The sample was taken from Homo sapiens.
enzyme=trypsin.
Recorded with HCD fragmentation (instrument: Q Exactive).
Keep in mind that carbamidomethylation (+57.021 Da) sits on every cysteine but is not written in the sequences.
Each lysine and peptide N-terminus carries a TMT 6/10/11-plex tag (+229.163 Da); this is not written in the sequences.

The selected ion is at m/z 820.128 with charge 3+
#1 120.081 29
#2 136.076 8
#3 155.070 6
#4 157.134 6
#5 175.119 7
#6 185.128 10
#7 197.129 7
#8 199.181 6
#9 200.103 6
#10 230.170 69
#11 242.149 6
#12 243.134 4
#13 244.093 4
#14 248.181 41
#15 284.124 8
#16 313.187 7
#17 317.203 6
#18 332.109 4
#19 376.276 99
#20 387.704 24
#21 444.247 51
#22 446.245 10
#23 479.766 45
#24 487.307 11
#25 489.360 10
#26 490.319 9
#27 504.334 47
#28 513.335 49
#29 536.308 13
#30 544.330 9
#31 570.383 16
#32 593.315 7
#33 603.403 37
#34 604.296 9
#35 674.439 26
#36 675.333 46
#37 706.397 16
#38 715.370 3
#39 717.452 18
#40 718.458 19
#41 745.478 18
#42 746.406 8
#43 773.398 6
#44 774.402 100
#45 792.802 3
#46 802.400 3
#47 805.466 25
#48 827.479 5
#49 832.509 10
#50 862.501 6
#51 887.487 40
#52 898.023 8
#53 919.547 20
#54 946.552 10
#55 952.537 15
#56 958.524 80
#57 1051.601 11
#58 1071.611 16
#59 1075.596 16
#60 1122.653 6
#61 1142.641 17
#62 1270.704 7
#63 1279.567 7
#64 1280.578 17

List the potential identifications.
MENAVLALAQIENSAAVQK
ID confidence: 0.99

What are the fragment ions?
376.276 = y1, 504.334 = y2, 603.403 = y3, 674.439 = y4, 745.478 = y5, 832.509 = y6, 946.552 = y7, 1075.596 = y8, 604.296 = b3, 675.333 = b4, 774.402 = b5, 887.487 = b6, 958.524 = b7, 1071.611 = b8, 1142.641 = b9, 1270.704 = b10, 487.307 = y2-NH3, 746.406 = a5, 157.134 = internal-LA-CO, 185.128 = internal-LA, 200.103 = internal-AQ, 242.149 = internal-QI, 243.134 = internal-IE, 244.093 = internal-EN, 313.187 = internal-LAQ, 230.170 = intact tag

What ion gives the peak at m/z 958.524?
The peak at m/z 958.524 belongs to b7, i.e. the first 7 residues (MENAVLA), charge 1+.